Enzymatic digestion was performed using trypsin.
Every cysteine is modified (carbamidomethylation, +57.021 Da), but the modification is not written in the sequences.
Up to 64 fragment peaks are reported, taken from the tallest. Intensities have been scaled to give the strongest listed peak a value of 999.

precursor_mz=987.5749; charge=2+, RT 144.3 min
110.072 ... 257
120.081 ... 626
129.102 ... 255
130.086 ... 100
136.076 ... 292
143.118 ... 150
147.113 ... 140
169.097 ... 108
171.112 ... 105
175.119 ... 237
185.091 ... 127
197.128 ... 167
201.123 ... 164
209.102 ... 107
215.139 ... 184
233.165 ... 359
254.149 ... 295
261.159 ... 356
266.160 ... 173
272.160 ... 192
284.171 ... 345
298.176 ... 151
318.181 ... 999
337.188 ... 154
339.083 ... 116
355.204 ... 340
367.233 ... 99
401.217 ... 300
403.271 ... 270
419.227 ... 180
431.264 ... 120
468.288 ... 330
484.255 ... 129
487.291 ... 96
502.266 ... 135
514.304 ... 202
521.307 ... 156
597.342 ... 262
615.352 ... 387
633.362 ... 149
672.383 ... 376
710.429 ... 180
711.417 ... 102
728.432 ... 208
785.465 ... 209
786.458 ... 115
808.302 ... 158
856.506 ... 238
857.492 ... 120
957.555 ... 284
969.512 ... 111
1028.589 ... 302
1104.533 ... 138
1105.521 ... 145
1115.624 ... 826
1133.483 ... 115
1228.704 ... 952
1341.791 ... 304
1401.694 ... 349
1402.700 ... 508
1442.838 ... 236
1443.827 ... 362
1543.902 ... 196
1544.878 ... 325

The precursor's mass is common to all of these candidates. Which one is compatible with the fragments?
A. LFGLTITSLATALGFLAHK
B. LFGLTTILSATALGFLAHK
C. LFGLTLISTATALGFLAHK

It's B: LFGLTTILSATALGFLAHK. Matched b and y ions per candidate: 17 for A, 20 for B and 16 for C.

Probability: 0.99
Peak identities:
ion	m/z
Imm-H	110.072
Imm-F	120.081
y1-H2O	129.102
y1-NH3	130.086
int GL-CO	143.118
y1	147.113
int GL	171.112
int LT-H2O	197.128
int LS	201.123
int AH	209.102
int LT	215.139
a2	233.165
int GLT-H2O	254.149
b2	261.159
y2-H2O	266.160
int GLT	272.160
y2	284.171
b3	318.181
y3	355.204
a4	403.271
int FGLT	419.227
b4	431.264
y4	468.288
b5-H2O	514.304
y5	615.352
b6	633.362
y6	672.383
b7-H2O	728.432
y7	785.465
y8	856.506
y17 2+	857.492
y9	957.555
y10	1028.589
y11	1115.624
y12	1228.704
y13	1341.791
y14	1442.838
y15	1543.902